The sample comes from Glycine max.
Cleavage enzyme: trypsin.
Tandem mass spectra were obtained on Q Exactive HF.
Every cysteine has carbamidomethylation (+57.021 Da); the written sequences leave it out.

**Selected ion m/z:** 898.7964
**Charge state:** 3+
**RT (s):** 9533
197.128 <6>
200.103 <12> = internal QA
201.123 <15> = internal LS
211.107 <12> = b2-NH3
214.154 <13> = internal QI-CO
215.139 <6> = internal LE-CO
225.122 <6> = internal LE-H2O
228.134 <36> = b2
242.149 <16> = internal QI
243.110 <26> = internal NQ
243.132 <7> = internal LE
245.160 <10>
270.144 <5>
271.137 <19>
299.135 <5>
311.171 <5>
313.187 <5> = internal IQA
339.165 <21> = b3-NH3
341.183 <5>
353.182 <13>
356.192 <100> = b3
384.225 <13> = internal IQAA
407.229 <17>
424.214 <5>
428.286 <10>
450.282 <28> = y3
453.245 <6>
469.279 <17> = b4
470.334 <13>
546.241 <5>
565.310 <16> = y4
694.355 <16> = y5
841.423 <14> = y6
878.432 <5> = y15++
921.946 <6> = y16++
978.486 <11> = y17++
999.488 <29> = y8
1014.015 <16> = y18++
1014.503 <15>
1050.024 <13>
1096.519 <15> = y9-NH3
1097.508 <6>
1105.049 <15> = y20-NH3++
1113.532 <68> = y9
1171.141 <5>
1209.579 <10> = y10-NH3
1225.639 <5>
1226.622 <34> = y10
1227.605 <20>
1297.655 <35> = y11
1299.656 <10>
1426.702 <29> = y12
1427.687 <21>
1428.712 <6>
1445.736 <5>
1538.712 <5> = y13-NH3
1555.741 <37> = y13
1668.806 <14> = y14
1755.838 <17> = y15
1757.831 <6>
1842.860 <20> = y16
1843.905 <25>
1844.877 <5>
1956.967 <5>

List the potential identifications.
LNQIQAALSSLEEALNTGFEDFKR
Assignment confidence: very strong

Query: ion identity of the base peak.
The peak at m/z 356.192 is b3: the first 3 residues (LNQ), charge 1+.

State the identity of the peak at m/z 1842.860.
For m/z 1842.860, the assignment is y16: the last 16 residues (SSLEEALNTGFEDFKR), charge 1+.

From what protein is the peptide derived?
SHOOT1 protein (SHOOT1, Q9AT39), residues 291 to 314.

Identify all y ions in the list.
y3, y4, y5, y6, y8, y9, y10, y11, y12, y13, y14, y15, y16, y17 and y18.